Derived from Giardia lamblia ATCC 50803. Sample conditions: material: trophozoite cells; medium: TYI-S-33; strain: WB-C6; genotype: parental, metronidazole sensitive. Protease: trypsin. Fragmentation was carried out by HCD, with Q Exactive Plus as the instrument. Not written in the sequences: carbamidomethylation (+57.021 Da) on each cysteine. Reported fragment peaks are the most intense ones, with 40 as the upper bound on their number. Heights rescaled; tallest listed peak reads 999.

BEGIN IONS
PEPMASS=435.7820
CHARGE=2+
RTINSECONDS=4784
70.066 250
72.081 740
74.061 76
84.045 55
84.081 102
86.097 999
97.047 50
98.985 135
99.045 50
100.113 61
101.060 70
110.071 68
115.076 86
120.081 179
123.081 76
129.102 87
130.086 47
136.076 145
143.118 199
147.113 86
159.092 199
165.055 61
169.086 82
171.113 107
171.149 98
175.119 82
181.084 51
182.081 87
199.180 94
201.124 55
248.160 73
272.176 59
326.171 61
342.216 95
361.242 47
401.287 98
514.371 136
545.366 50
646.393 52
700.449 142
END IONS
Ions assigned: 72.081 [imm. V]; 86.097 [imm. L/I]; 143.118 [a2]; 159.092 [imm. W]; 171.113 [b2]; 175.119 [y1]; 342.216 [y5-NH3++]; 401.287 [y3]; 514.371 [y4]; 700.449 [y5]
First choice: VAWILLR
Confidence: almost certain
Modified residues: none; Molecular formula: C43H71N11O8; Calculated monoisotopic mass: 869.5487 Da; Mass error: +0.8 ppm; Explained intensity: 53%